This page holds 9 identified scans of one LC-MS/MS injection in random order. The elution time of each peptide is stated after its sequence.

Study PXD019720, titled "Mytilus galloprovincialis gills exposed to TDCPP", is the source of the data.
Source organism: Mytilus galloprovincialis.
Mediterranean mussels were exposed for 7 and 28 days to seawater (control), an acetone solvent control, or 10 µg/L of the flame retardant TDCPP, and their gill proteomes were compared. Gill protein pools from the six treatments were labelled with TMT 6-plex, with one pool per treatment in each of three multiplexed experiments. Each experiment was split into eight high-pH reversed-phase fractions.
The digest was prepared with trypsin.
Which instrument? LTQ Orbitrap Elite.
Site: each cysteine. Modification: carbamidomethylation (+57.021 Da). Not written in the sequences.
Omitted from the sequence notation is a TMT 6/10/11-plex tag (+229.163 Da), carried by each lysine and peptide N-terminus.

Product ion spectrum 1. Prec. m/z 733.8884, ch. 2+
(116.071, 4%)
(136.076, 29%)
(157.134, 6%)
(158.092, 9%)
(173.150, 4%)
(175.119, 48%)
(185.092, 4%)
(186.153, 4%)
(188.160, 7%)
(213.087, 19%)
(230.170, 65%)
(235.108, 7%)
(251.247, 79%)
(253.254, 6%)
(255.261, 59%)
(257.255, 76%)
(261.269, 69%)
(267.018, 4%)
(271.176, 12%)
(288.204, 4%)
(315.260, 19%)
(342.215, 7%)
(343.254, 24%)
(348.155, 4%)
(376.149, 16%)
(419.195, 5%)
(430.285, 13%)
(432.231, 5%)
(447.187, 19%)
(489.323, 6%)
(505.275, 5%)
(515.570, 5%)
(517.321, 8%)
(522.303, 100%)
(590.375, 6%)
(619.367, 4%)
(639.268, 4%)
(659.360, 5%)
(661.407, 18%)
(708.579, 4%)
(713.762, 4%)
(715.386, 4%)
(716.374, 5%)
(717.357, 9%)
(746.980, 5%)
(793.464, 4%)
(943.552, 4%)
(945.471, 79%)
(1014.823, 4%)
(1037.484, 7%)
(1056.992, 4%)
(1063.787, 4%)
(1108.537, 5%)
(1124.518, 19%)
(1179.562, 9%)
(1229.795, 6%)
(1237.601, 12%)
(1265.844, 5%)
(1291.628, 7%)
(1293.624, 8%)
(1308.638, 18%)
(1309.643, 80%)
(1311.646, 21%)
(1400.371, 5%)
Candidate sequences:
* LSSTDPDYAIR (high)
Assigned peaks: immonium Y (136.076) | y1-NH3 (158.092) | y1 (175.119) | tag ion (230.170) | y2-NH3 (271.176) | y2 (288.204) | a1 (315.260) | y3-NH3 (342.215) | b1 (343.254) | PDY internal (376.149) | b2 (430.285) | PDYA internal (447.187) | a3 (489.323) | y4-NH3 (505.275) | b3 (517.321) | y4 (522.303) | b5-H2O (715.386) | y6-H2O (716.374) | y6-NH3 (717.357) | b7 (945.471) | y9 (1037.484) | b8 (1108.537) | y10 (1124.518) | b9 (1179.562)
Recorded at 101.9 min

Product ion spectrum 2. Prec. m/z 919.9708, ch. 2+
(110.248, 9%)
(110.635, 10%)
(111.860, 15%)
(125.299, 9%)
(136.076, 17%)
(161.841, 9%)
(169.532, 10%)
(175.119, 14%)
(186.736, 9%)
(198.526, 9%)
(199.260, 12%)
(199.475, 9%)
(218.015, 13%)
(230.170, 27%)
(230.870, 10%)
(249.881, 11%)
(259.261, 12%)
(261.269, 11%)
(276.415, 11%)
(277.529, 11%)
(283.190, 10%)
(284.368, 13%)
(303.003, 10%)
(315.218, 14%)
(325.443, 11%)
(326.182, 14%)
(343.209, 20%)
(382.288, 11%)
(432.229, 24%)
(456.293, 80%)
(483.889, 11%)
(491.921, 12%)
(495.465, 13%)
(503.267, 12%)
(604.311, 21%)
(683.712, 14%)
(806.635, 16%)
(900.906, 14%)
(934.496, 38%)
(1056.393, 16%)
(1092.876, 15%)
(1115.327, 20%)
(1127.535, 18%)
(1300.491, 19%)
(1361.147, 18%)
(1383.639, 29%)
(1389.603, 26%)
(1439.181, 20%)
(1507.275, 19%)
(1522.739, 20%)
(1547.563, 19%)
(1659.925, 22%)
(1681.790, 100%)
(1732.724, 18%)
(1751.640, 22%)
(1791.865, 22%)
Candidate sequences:
* SDATSVDSYIDLPAR (high)
Assigned peaks: immonium Y (136.076) | y1 (175.119) | tag ion (230.170) | y3-NH3 (326.182) | y3 (343.209) | b2 (432.229) | y4 (456.293) | b3 (503.267) | b4 (604.311) | y8 (934.496) | b11 (1383.639) | y14 (1522.739)
Recorded at 137.9 min

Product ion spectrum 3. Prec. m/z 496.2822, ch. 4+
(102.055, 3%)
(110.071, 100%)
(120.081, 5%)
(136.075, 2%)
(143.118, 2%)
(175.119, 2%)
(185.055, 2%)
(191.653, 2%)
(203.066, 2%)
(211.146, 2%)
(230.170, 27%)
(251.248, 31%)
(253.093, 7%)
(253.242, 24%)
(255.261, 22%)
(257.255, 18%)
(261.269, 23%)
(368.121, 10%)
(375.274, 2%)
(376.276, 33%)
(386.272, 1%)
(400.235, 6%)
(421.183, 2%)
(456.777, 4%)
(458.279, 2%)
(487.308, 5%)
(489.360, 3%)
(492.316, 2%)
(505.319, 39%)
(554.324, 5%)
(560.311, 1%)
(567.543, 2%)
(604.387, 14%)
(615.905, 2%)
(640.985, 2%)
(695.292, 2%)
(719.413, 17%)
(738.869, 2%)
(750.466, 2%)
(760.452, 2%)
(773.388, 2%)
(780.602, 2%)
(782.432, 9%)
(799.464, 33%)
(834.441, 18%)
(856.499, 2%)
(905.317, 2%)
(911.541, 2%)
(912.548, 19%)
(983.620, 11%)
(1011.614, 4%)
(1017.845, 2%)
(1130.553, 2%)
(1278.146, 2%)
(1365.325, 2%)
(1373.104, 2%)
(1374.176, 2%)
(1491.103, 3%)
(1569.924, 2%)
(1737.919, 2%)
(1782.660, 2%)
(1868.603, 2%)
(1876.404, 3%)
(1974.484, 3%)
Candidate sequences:
* RQGIDLVHDDVEK (high)
Assigned peaks: immonium E (102.055) | immonium H (110.071) | tag ion (230.170) | HD internal (253.093) | HDD internal (368.121) | y1 (376.276) | b1 (386.272) | b5(2+) (400.235) | b6(2+) (456.777) | y2-H2O (487.308) | y2 (505.319) | b3-NH3 (554.324) | y3 (604.387) | y4 (719.413) | b5-NH3 (782.432) | b5 (799.464) | y5 (834.441) | b6 (912.548) | a7 (983.620) | b7 (1011.614)
Recorded at 83.6 min

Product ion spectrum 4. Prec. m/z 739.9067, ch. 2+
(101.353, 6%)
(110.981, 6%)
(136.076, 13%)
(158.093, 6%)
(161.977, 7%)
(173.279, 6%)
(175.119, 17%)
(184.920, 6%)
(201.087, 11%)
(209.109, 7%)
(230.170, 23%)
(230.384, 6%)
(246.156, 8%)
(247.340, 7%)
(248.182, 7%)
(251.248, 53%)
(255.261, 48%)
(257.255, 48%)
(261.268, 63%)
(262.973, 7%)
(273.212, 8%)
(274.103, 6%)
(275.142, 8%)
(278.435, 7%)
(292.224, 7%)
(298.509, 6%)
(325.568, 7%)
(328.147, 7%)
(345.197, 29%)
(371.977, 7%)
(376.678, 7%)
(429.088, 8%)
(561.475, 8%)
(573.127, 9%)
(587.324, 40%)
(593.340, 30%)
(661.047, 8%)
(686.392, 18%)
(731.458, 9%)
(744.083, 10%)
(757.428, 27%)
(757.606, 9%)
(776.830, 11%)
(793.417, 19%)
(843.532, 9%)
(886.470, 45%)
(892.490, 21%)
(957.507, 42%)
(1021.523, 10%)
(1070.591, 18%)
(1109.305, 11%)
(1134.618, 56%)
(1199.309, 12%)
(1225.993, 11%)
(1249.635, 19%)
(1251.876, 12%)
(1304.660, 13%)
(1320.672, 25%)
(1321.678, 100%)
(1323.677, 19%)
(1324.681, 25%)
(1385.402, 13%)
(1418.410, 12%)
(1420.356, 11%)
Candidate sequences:
* DLEVAEAIYAR (high)
Assigned peaks: immonium Y (136.076) | y1-NH3 (158.093) | y1 (175.119) | tag ion (230.170) | y2 (246.156) | b1 (345.197) | b3 (587.324) | y5 (593.340) | b4 (686.392) | b5 (757.428) | y7 (793.417) | b6 (886.470) | y8 (892.490) | b7 (957.507) | y9 (1021.523) | b8 (1070.591) | y10 (1134.618)
Recorded at 141.0 min

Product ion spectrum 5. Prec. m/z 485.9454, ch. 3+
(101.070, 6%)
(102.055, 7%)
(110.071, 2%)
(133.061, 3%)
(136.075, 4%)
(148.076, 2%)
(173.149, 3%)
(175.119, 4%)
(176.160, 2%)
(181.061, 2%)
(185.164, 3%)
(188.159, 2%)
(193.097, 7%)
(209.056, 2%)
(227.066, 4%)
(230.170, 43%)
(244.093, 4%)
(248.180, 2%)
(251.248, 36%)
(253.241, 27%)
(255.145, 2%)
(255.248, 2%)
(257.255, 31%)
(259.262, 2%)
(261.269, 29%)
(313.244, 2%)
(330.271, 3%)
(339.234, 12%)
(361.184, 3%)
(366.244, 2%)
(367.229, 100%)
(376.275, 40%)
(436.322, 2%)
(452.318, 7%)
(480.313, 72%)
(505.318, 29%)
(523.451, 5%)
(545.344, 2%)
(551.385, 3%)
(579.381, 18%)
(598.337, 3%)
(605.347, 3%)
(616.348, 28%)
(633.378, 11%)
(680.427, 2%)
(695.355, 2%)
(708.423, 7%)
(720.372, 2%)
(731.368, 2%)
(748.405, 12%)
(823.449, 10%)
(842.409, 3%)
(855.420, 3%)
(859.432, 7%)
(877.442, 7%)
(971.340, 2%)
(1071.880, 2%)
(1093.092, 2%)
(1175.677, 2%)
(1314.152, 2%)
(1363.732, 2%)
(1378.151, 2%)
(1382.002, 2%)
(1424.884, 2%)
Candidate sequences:
* HLVEDQEK (high)
Assigned peaks: immonium Q (101.070) | immonium E (102.055) | immonium H (110.071) | tag ion (230.170) | DQ internal (244.093) | a1 (339.234) | b1 (367.229) | y1 (376.275) | a2 (452.318) | b2 (480.313) | y2 (505.318) | a3 (551.385) | b3 (579.381) | y3-NH3 (616.348) | y3 (633.378) | a4 (680.427) | b4 (708.423) | y4 (748.405) | b5 (823.449) | y5-H2O (859.432) | y5 (877.442)
Recorded at 51.3 min

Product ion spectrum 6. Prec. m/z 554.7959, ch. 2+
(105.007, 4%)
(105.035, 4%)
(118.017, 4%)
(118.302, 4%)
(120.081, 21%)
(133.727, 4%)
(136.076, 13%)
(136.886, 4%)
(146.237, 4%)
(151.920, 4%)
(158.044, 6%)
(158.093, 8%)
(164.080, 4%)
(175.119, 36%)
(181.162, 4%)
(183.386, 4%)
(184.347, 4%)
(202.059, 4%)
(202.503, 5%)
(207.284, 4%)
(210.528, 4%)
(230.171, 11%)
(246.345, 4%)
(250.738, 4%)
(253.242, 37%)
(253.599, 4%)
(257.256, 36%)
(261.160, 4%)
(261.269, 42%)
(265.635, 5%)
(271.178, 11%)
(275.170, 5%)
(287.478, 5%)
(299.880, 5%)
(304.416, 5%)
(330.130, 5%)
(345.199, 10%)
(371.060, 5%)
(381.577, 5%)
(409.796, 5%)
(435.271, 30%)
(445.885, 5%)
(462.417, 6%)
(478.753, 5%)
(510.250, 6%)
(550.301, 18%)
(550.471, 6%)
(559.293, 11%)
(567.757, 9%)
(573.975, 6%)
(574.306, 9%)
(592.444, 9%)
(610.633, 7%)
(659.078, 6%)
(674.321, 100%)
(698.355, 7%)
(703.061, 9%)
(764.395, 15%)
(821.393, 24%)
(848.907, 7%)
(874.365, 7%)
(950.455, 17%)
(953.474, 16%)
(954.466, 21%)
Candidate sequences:
* DVDDFLR (fairly high)
Assigned peaks: immonium F (120.081) | y1-NH3 (158.093) | y1 (175.119) | tag ion (230.171) | y2-NH3 (271.178) | VDD internal (330.130) | b1 (345.199) | y3 (435.271) | y4 (550.301) | b3 (559.293) | b4 (674.321) | y6 (764.395) | b5 (821.393)
Recorded at 125.2 min

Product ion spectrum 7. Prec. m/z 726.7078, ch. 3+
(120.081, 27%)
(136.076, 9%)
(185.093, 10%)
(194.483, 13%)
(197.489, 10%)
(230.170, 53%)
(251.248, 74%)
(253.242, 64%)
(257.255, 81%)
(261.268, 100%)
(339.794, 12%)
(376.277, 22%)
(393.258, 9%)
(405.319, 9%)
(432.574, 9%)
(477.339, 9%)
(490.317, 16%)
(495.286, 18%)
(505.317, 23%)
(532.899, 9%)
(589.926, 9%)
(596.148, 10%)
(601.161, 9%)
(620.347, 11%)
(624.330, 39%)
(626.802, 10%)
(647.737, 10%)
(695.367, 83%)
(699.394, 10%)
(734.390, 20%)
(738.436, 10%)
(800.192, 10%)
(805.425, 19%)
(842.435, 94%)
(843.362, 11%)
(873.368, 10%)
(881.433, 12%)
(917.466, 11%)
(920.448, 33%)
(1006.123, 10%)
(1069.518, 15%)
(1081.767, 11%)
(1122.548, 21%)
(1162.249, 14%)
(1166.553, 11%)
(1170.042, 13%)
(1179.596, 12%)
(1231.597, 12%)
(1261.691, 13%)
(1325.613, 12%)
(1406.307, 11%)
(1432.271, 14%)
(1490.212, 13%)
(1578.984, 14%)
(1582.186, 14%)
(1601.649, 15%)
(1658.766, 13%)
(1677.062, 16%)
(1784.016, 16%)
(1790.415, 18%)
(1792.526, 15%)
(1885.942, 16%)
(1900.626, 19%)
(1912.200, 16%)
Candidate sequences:
* QHEAFITTTDANDEK (high)
Assigned peaks: immonium F (120.081) | tag ion (230.170) | y1 (376.277) | b2 (495.286) | y2 (505.317) | y3 (620.347) | b3 (624.330) | b4 (695.367) | y4 (734.390) | y5 (805.425) | b5 (842.435) | y6 (920.448) | y8 (1122.548)
Recorded at 80.2 min

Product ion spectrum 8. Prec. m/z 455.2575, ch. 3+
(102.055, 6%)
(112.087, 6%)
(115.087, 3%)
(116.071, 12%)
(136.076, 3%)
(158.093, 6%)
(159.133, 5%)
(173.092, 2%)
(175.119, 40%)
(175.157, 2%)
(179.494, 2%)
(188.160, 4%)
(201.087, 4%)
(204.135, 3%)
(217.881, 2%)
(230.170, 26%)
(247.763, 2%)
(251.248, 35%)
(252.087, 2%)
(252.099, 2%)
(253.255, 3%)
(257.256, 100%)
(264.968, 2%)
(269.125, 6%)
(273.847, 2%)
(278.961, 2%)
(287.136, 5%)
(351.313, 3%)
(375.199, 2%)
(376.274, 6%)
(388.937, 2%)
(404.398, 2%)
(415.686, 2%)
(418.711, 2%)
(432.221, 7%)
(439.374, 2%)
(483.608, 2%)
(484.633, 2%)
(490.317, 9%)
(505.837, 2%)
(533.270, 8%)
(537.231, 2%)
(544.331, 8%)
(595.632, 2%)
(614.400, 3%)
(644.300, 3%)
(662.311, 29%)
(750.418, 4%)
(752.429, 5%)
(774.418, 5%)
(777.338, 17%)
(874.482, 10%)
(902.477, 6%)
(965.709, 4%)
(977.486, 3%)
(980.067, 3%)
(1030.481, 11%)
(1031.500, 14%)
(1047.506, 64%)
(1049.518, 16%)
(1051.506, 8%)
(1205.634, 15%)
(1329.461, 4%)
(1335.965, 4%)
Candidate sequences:
* KDETGAER (high)
Assigned peaks: immonium E (102.055) | immonium R-NH3 (112.087) | y1-NH3 (158.093) | y1 (175.119) | tag ion (230.170) | y2-NH3 (287.136) | y3 (375.199) | y4 (432.221) | y5 (533.270) | y6-H2O (644.300) | y6 (662.311) | y7 (777.338)
Recorded at 26.5 min

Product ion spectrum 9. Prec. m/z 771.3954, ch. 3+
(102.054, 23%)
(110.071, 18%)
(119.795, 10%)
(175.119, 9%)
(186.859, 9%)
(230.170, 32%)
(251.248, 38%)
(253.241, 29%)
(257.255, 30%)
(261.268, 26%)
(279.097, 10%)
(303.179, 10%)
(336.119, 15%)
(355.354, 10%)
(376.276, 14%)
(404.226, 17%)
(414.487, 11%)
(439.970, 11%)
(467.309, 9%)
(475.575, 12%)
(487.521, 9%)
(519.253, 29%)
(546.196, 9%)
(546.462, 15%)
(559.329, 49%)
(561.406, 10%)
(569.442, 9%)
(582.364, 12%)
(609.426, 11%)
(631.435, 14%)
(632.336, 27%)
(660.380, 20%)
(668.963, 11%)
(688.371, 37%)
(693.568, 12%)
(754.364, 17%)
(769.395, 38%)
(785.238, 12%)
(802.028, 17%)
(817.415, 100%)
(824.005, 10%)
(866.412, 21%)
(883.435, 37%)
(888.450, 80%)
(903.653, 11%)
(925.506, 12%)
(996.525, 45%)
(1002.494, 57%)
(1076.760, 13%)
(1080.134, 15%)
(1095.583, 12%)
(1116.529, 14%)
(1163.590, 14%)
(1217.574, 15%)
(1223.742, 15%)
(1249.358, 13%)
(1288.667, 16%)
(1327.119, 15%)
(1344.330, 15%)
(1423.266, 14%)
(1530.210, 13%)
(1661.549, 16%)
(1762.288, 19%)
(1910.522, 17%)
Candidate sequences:
* TLDEEANNTVLNHIDTQR (high)
Assigned peaks: immonium E (102.054) | immonium H (110.071) | y1 (175.119) | tag ion (230.170) | y2 (303.179) | y3 (404.226) | y4 (519.253) | b3 (559.329) | y5 (632.336) | a4 (660.380) | b4 (688.371) | y6 (769.395) | b5 (817.415) | y7-NH3 (866.412) | y7 (883.435) | b6 (888.450) | y8 (996.525) | b7 (1002.494) | y9 (1095.583) | b8 (1116.529) | b9 (1217.574)
Recorded at 112.7 min